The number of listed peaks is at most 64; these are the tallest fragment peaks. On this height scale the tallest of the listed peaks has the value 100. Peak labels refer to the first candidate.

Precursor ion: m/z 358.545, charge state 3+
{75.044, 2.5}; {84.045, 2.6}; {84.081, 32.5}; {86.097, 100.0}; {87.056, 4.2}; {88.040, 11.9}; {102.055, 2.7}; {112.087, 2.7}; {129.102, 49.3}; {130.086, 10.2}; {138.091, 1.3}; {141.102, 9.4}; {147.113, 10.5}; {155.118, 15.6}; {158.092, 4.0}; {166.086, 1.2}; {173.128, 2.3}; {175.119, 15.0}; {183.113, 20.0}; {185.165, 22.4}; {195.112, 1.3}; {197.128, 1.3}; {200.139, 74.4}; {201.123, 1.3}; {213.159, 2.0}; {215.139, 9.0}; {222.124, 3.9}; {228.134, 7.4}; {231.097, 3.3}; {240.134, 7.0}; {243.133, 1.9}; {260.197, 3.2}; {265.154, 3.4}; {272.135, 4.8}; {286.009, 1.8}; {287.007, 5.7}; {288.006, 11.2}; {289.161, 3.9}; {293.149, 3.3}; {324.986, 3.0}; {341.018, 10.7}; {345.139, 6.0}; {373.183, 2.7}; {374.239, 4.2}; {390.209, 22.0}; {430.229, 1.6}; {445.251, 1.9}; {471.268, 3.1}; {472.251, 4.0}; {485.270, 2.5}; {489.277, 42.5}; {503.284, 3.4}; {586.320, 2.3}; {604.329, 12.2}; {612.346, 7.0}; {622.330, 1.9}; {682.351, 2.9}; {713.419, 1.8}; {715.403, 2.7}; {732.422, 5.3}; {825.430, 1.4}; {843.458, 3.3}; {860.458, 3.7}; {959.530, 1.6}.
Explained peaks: 84.045 (imm. E-H2O), 84.081 (imm. K-NH3), 86.097 (imm. L/I), 87.056 (imm. N), 102.055 (imm. E), 129.102 (y1-H2O), 130.086 (y1-NH3), 147.113 (y1), 185.165 (a2), 213.159 (b2), 260.197 (y2), 345.139 (int(TEN)), 374.239 (y3), 485.270 (y4-H2O), 503.284 (y4), 586.320 (y5-H2O), 604.329 (y5), 715.403 (y6-NH3), 732.422 (y6), 843.458 (y7-H2O)
Candidate sequences:
* VLEKTENIK - confident
Calculated monoisotopic mass: 1072.6128 Da
Matched intensity: 45%
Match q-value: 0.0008
Source protein: Ribonuclease J (rnjB, A0A0B6APE1)
Residues: 2-10
Precursor neutral mass: 1072.613 Da
Order taken from the database: V1-L2

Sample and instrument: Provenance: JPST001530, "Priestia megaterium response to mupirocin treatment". This sample is of Priestia megaterium NBRC 15308 = ATCC 14581 origin. Recorded for this sample: strain: NBRC 15308 (ATCC 14581). Digestion protease: trypsin. The peptides were measured on Q Exactive.